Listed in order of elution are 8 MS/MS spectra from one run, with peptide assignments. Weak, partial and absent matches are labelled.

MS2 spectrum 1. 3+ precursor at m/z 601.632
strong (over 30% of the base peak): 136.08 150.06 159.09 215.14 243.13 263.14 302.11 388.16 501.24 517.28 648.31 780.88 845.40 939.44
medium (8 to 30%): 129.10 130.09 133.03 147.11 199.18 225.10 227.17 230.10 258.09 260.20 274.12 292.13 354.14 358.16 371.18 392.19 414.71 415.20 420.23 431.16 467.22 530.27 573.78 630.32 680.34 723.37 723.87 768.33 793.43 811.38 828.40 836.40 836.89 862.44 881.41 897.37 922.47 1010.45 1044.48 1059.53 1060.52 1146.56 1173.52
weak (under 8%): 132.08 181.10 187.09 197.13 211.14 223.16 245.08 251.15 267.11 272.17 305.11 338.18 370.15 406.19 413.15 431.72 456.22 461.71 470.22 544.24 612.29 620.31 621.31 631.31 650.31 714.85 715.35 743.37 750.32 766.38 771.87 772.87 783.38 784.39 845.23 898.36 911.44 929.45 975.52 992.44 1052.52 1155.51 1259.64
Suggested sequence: IEDWLSHELYPC[+57.0215]IK
Assignment confidence: 0.99
Chemical formula: C83H123N19O24S
Intensity explained: 62%
Ions assigned: y1 at 147.11; y2 at 260.20; y3 at 420.23; y4 at 517.28; y5 at 680.34; y6 at 793.43; y7 at 922.47; y8 at 1059.53; y8(2+) at 530.27; y9 at 1146.56; y9(2+) at 573.78; y10 at 1259.64; y10(2+) at 630.32; y11(2+) at 723.37; y12(2+) at 780.88; y13(2+) at 845.40; b2 at 243.13; b3 at 358.16; b4 at 544.24; b7 at 881.41; b8 at 1010.45; y1-18 at 129.10; y1-17 at 130.09; y11-17(2+) at 714.85; y12-18(2+) at 771.87; y13-18(2+) at 836.40; y13-17(2+) at 836.89; b8-18 at 992.44; a2 at 215.14; int SH at 225.10; int PC[+57.0215]-28 at 230.10; int ED at 245.08; int PC[+57.0215] at 258.09; int HE at 267.11; int DW-28 at 274.12; int DW at 302.11; int LSH at 338.18; int SHE at 354.14; int PC[+57.0215]I at 371.18; int ELY at 406.19; int EDW-18 at 413.15; int DWL at 415.20; int EDW at 431.16; int LSHE at 467.22; imm(Y) at 136.08; imm(W) at 159.09; y11(2+) 13C at 723.87

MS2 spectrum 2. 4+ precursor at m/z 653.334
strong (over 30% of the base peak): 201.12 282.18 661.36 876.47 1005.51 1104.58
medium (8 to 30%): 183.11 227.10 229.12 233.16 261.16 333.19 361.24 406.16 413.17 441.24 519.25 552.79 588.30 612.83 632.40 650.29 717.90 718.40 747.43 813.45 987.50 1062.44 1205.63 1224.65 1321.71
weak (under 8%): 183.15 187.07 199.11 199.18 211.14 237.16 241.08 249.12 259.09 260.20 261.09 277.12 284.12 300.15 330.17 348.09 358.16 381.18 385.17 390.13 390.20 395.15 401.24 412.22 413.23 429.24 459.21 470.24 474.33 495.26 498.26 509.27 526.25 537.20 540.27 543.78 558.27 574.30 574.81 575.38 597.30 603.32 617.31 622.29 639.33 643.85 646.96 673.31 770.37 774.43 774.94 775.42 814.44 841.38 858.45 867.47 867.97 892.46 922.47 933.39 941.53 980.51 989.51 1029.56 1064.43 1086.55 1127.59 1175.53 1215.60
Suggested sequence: IFEEMPEGEILPPGEKPVFHWK isolated at M+1
Assignment confidence: 0.99
Chemical formula: C124H181N27O33S
Intensity explained: 38%
Ions assigned: y2 at 333.19; y3 at 470.24; y4 at 617.31; y6 at 813.45; y7 at 941.53; y9 at 1127.59; y10 at 1224.65; y10(2+) at 612.83; y11 at 1321.71; y11(2+) at 661.36; y11(3+) at 441.24; y12(2+) at 717.90; y13(2+) at 774.43; y15(2+) at 867.47; y17(2+) at 980.51; b2 at 261.16; b3 at 390.20; b4 at 519.25; b5 at 650.29; b8 at 933.39; b9 at 1062.44; b10 at 1175.53; y15-18(2+) at 858.45; a2 at 233.16; a5 at 622.29; int PEG at 284.12; int GEI at 300.15; int PPGE at 381.18; int EEM at 390.13; int FEE at 406.16; int PGEK at 412.22; int PEGE at 413.17; int PPGEK at 509.27; int FEEM at 537.20; int PEGEIL at 639.33; y12(2+) 13C at 718.40; y15(2+) 13C at 867.97

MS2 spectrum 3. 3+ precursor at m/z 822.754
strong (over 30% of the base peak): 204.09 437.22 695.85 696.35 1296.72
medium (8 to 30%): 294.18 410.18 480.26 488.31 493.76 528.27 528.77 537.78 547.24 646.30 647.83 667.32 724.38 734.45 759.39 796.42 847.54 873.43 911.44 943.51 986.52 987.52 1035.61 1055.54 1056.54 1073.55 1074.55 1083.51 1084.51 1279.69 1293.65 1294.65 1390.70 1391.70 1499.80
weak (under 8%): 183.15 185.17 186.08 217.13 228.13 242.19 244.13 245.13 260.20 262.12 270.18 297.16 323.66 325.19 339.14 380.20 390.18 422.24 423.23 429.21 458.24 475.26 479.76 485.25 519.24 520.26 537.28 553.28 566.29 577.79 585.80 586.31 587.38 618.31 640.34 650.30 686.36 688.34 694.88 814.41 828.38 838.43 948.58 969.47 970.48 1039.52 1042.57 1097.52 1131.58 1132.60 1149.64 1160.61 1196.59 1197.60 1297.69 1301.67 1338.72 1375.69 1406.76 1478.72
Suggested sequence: SNHAHVLNLSPPLNMNPFWFK isolated at M+3
Assignment confidence: 0.99
Chemical formula: C115H167N31O28S
Intensity explained: 61%
Ions assigned: y2 at 294.18; y3 at 480.26; y5 at 724.38; y6 at 838.43; y7 at 969.47; y8 at 1083.51; y9 at 1196.59; y10 at 1293.65; y11 at 1390.70; y11(2+) at 695.85; y19(2+) at 1131.58; b4 at 410.18; b5 at 547.24; b6 at 646.30; b6(2+) at 323.66; b7 at 759.39; b7(2+) at 380.20; b8 at 873.43; b8(2+) at 437.22; b9 at 986.52; b9(2+) at 493.76; b10 at 1073.55; b10(2+) at 537.28; b11(2+) at 585.80; b9-17(2+) at 485.25; b10-18 at 1055.54; b10-18(2+) at 528.27; a5 at 519.24; a6 at 618.31; int PLN at 325.19; int PPLN at 422.24; int PPLNM at 553.28; int PPLNMN at 667.32; b10-18(2+) 13C at 528.77; b10(2+) 13C at 537.78; b11(2+) 13C at 586.31; y11(2+) 13C at 696.35; y7 13C at 970.48; b9 13C at 987.52; b10-18 13C at 1056.54; b10 13C at 1074.55; y8 13C at 1084.51; y9 13C at 1197.60; y10 13C at 1294.65; y11 13C at 1391.70

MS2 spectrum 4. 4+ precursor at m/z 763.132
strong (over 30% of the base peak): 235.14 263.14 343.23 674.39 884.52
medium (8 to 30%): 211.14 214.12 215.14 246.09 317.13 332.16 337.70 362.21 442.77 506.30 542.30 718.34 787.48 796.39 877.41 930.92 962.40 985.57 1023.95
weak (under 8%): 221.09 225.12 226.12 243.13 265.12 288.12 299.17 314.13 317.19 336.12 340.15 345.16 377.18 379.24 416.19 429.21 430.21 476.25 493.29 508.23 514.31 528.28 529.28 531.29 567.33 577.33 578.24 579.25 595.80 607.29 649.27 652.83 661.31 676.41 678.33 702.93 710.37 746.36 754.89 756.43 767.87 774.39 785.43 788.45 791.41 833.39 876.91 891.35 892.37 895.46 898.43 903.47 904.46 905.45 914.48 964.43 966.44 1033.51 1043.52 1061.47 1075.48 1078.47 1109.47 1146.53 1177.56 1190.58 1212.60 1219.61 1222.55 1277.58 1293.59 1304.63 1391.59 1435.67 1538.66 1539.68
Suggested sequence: VYVNMALANYHYPTDFYTPLPAYPVK isolated at M+2
Assignment confidence: 0.98
Chemical formula: C147H207N31O38S
Intensity explained: 65%
Ions assigned: y3 at 343.23; y4 at 506.30; y5 at 577.33; y6 at 674.39; y6(2+) at 337.70; y7 at 787.48; y8 at 884.52; y8(2+) at 442.77; y9 at 985.57; y9(2+) at 493.29; b2 at 263.14; b3 at 362.21; b4 at 476.25; b5 at 607.29; b6 at 678.33; b7 at 791.41; b15(2+) at 876.91; y21-17(2+) at 1212.60; b6-17 at 661.31; b7-17 at 774.39; a2 at 235.14; int PL at 211.14; int VN at 214.12; int NM at 246.09; int YT at 265.12; int LAN at 299.17; int PTD at 314.13; int NMA at 317.13; int PAY at 332.16; int VNM at 345.16; int YVN at 377.18; int PLPA at 379.24; int VNMA at 416.19; int PAYP at 429.21; int NMAL at 430.21; int PAYPV at 528.28; int PLPAY at 542.30; int NYHY at 578.24; b15(2+) 13C at 877.41

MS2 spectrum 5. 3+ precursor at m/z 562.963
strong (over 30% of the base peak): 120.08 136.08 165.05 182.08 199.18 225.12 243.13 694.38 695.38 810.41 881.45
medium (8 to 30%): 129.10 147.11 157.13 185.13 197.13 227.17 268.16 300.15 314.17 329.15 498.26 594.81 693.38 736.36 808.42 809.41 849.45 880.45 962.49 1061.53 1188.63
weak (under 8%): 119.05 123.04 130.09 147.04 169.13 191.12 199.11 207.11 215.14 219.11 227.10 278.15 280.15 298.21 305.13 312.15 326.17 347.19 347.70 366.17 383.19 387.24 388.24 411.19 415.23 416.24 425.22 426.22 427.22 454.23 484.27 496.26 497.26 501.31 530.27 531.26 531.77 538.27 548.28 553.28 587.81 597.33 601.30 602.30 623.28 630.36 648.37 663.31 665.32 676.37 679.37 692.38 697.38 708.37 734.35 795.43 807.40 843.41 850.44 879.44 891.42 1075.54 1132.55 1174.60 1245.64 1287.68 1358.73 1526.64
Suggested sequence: ILAGELDHLPEVAFY
Assignment confidence: 0.99
Chemical formula: C80H119N17O23
Intensity explained: 36%
Ions assigned: y1 at 182.08; y2 at 329.15; y10(2+) at 602.30; b2 at 227.17; b3 at 298.21; b5 at 484.27; b8 at 849.45; b8(2+) at 425.22; b11 at 1188.63; b11(2+) at 594.81; b12 at 1287.68; b13 at 1358.73; b7-18 at 694.38; a2 at 199.18; int GEL at 300.15; int PEV at 326.17; int LDH at 366.17; imm(F) at 120.08; imm(Y) at 136.08

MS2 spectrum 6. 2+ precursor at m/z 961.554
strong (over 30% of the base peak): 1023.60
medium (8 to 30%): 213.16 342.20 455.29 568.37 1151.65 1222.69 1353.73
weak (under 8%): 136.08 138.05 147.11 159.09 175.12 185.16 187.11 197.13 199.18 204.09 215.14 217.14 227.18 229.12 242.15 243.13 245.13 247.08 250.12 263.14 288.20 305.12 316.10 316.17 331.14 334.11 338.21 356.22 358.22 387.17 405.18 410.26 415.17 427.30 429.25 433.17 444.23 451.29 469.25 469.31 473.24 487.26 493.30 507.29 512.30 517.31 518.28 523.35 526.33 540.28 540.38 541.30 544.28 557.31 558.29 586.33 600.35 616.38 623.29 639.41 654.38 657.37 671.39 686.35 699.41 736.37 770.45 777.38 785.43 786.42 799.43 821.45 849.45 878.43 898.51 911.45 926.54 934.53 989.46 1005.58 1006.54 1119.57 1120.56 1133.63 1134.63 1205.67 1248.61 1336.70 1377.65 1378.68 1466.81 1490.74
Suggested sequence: LVELLMAQPPNVVSAALR isolated at M+1
Assignment confidence: 0.99
Chemical formula: C86H149N23O24S
Intensity explained: 72%
Ions assigned: y1 at 175.12; y2 at 288.20; y5 at 517.31; y6 at 616.38; y9 at 926.54; y10 at 1023.60; y10(2+) at 512.30; y11 at 1151.65; y12 at 1222.69; y13 at 1353.73; y14 at 1466.81; b2 at 213.16; b3 at 342.20; b4 at 455.29; b5 at 568.37; b6 at 699.41; b7 at 770.45; b8 at 898.51; y10-18 at 1005.58; y11-17 at 1134.63; y12-17 at 1205.67; y13-17 at 1336.70; a2 at 185.16; a4 at 427.30; a5 at 540.38; int VS at 187.11; int LL-28 at 199.18; int EL-28 at 215.14; int LM-28 at 217.14; int LL at 227.18; int VE at 229.12; int EL at 243.13; int LM at 245.13; int LMA at 316.17; int MAQ at 331.14; int ELL-18 at 338.21; int ELL at 356.22; int LLM at 358.22; int LLMA at 429.25; int LMAQ at 444.23; int ELLM at 487.26; int PPNVV at 507.29

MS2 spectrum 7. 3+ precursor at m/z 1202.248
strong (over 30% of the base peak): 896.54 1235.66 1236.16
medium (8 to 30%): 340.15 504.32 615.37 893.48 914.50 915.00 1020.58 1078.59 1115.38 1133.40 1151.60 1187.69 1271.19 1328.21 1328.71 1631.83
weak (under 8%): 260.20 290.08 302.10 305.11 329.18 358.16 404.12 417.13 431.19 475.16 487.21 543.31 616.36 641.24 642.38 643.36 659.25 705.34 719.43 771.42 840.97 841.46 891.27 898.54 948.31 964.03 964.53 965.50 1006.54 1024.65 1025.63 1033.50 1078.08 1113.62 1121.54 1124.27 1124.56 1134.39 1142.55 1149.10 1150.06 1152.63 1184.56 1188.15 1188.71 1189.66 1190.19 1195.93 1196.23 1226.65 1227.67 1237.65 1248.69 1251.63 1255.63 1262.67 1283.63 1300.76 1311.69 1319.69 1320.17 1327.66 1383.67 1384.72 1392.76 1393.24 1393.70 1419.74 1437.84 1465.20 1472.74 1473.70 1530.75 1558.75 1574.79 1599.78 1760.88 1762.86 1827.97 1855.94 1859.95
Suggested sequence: ELDEGDC[+57.0215]ENAPFADLVFQDHIYKPAIPLMVR isolated at M+2
Assignment confidence: 0.98
Chemical formula: C161H244N40O50S2
Intensity explained: 63%
Ions assigned: y5 at 615.37; y8 at 896.54; y9 at 1024.65; y10 at 1187.69; y11 at 1300.76; y12 at 1437.84; y12(2+) at 719.43; y14(2+) at 840.97; y15 at 1827.97; y15(2+) at 914.50; y16(2+) at 964.03; y17(2+) at 1020.58; y18(2+) at 1078.08; y19(2+) at 1113.62; y21(2+) at 1235.66; y22(2+) at 1271.19; y23(2+) at 1328.21; y25(2+) at 1472.74; y27(2+) at 1558.75; b3 at 358.16; b4 at 487.21; b6 at 659.25; b8 at 948.31; b10 at 1133.40; b28(2+) at 1599.78; y11-17(2+) at 642.38; y21-18(2+) at 1226.65; y22-17(2+) at 1262.67; y23-17(2+) at 1319.69; b3-18 at 340.15; b6-18 at 641.24; b10-18 at 1115.38; prec-17(3+) at 1195.93; int DEG at 302.10; int C[+57.0215]EN at 404.12; int DEGD at 417.13; int PFAD at 431.19; int C[+57.0215]ENA at 475.16; y15(2+) 13C at 915.00; y16(2+) 13C at 964.53; y18(2+) 13C at 1078.59; y21(2+) 13C at 1236.16; y23(2+) 13C at 1328.71

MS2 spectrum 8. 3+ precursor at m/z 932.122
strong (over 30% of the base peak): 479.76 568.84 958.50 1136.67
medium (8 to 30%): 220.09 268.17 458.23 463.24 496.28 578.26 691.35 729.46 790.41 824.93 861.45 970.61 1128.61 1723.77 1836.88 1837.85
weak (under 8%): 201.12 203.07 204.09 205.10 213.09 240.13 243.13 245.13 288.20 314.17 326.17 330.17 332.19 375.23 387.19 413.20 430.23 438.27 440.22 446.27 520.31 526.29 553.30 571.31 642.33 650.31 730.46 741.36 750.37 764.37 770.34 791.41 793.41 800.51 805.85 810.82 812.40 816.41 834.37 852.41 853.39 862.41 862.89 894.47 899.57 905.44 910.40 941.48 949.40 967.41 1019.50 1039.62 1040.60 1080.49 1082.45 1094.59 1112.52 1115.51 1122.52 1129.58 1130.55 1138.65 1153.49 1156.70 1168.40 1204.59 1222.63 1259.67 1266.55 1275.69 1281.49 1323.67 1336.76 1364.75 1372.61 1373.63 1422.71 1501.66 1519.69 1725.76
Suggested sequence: HN[+0.9840]YC[+57.0215]TFNDDIQGTASVAVAGLLASLR
Assignment confidence: 0.45
Runners-up: HNYC[+57.0215]TFN[+0.9840]DDIQGTASVAVAGLLASLR - 0.30
The peaks do not settle the modification site.
Ions assigned under the best match: y2 at 288.20; y3 at 375.23; y4 at 446.27; y7 at 729.46; y8 at 800.51; y9 at 899.57; y10 at 970.61; y12 at 1156.70; b9 at 1168.40; b10 at 1281.49; b14-18(2+) at 810.82

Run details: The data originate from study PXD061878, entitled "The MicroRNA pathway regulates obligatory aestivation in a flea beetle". The biological source of the sample is Psylliodes chrysocephalus. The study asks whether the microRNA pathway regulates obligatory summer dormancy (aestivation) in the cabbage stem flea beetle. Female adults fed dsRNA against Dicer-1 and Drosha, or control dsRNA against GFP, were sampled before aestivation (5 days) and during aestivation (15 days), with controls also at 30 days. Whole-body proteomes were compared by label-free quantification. Sample details: material: whole body, adult females (pool of 4). The digestion used trypsin. Note that the data were acquired on Q Exactive with HCD fragmentation.